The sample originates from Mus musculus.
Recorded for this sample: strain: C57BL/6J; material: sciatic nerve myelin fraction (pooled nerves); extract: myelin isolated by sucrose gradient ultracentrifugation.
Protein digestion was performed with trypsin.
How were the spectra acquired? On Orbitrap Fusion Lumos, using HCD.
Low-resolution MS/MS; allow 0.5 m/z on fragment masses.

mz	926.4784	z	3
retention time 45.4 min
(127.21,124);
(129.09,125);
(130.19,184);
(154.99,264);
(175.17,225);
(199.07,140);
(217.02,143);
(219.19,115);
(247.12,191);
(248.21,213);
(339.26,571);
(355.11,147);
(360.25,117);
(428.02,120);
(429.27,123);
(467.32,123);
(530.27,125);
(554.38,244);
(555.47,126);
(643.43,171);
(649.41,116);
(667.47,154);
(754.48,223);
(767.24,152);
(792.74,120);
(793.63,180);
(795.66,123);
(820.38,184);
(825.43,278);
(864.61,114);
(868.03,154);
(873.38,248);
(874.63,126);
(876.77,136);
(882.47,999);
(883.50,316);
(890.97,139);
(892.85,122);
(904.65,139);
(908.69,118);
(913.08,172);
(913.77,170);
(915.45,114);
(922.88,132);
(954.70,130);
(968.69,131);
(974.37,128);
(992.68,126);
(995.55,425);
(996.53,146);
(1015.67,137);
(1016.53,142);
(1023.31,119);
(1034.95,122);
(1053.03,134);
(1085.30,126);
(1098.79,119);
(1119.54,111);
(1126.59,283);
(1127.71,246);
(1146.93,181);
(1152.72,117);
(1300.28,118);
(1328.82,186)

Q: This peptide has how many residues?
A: The peptide has 25 residues.

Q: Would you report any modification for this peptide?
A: No reportable modification.

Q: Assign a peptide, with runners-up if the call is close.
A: FVLTSIIQLMSCLCVMIGASIYTDR, probability 99%

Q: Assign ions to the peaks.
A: {"y1": 175.17, "a2": 219.19, "b2": 247.12, "b3": 360.25, "b5-H2O": 530.27, "y4": 554.38, "b6-H2O": 643.43, "y5-H2O": 649.41, "y5": 667.47, "y6": 754.48, "y7": 825.43, "a8": 874.63, "y8": 882.47, "y8 isotope": 883.50, "y9": 995.55, "y9 isotope": 996.53, "b9": 1015.67, "y10": 1126.59, "y10 isotope": 1127.71, "y12": 1328.82}

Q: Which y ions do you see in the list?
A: y1, y4, y5, y6, y7, y8, y9, y10 and y12.

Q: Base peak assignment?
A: mz=882.47; ion=y8; description=the last 8 residues (GASIYTDR), charge 1+